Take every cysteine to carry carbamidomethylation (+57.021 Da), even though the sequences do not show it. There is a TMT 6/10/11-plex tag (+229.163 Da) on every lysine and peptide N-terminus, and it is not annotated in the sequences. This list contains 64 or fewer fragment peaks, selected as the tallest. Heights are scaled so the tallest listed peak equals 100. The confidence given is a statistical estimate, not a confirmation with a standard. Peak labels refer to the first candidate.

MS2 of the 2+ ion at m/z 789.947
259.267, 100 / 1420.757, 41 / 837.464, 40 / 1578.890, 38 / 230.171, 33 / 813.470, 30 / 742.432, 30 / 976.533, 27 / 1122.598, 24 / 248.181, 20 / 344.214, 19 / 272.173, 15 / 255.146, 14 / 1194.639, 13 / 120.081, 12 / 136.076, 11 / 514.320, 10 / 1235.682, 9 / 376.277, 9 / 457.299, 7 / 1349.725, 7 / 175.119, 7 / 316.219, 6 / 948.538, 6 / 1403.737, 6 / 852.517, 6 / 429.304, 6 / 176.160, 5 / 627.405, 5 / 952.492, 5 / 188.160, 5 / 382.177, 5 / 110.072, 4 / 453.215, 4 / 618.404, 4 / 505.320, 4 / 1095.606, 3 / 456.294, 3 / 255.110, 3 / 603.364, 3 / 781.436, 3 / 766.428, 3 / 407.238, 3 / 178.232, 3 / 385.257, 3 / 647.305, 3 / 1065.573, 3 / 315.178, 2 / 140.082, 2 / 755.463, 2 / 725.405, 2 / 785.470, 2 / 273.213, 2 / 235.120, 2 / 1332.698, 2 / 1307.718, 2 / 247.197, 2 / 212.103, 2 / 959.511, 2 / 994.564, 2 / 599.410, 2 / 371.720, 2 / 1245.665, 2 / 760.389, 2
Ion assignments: 175.12 = y1, 272.17 = y2, 385.26 = y3, 456.29 = y4, 603.36 = y5, 766.43 = y6, 837.46 = y7, 952.49 = y8, 1065.57 = y9, 1122.60 = y10, 1235.68 = y11, 344.21 = b1, 457.30 = b2, 514.32 = b3, 627.41 = b4, 742.43 = b5, 813.47 = b6, 976.53 = b7, 1194.64 = b9, 1307.72 = b10, 255.15 = y2-NH3, 725.41 = b5-NH3, 959.51 = b7-NH3, 316.22 = a1, 429.30 = a2, 599.41 = a4, 785.47 = a6, 948.54 = a7, 781.44 = precursor-NH3++, 1578.89 = precursor, 382.18 = AYF internal, 453.22 = AYFA internal, 120.08 = immonium F, 136.08 = immonium Y, 230.17 = tag ion
ID: NLGLDAYFAIPR - 99%
Mods: only the fixed ones
Calculated mass: 1577.8769 Da
Share of listed intensity explained: 62%
Bonds covered: 11 of 11
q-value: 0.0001
Protein match: Octanoyltransferase LipM (lipM, P54511)
Organism: Bacillus subtilis
Precursor neutral mass: 1577.879 Da

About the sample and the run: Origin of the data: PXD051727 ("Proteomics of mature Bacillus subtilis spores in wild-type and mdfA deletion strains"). Source species: Bacillus subtilis PY79. Sample details: strain: PY79; material: mature spores; extract: high pH reversed-phase peptide fraction; fraction: 6. Protease used: trypsin. Instrument: Orbitrap Fusion.